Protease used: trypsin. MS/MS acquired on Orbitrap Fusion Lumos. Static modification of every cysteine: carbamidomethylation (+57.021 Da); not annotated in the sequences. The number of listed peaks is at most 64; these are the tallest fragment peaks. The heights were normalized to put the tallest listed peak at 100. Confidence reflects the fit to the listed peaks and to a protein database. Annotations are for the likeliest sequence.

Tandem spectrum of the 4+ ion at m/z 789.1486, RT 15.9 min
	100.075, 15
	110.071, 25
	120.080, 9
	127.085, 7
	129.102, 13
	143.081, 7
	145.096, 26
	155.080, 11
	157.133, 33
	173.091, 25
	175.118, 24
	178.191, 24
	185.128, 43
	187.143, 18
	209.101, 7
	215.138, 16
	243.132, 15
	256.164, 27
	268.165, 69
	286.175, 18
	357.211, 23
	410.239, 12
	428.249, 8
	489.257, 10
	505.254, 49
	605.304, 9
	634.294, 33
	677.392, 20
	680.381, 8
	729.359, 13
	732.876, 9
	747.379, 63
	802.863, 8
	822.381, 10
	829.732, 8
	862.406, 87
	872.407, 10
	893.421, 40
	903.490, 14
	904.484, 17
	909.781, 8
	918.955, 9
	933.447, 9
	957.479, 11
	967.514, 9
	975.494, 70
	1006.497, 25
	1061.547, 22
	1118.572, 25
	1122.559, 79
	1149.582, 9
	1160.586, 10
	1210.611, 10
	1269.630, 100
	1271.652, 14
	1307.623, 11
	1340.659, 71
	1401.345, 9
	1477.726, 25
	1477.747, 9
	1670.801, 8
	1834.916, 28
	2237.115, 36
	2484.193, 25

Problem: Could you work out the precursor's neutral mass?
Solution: 3152.565 Da [(m/z − 1.00728) × 4].

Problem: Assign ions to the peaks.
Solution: 175.118 (y1 +R) | 505.254 (y4 +GCI) | 634.294 (y5 +E) | 747.379 (y6 +L) | 862.406 (y7 +D) | 975.494 (y8 +I) | 1122.559 (y9 +F) | 1269.630 (y10 +F) | 1340.659 (y11 +A) | 1477.726 (y12 +H) | 1834.916 (y15 +PFL) | 1118.572 (y19^2) | 2484.193 (y21 +TM(+15.99)) | 173.091 (b2 +AT) | 286.175 (b3 +L) | 357.211 (b4 +A) | 428.249 (b5 +A) | 605.304 (b17^3) | 729.359 (y6-H2O) | 957.479 (y8-H2O) | 155.080 (b2-H2O) | 268.165 (b3-H2O) | 410.239 (b5-H2O) | 145.096 (a2) | 143.081 (int. AA) | 157.133 (int. LA-CO) | 185.128 (int. LA) | 187.143 (int. TL-CO) | 209.101 (int. HA) | 215.138 (int. TL) | 243.132 (int. LE) | 256.164 (int. LAA) | 110.071 (imm H) | 120.080 (imm F)

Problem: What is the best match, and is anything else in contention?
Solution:
#1 ATLAALETM(+15.99)DTGKPFLHAFFIDLEGCIR - 99%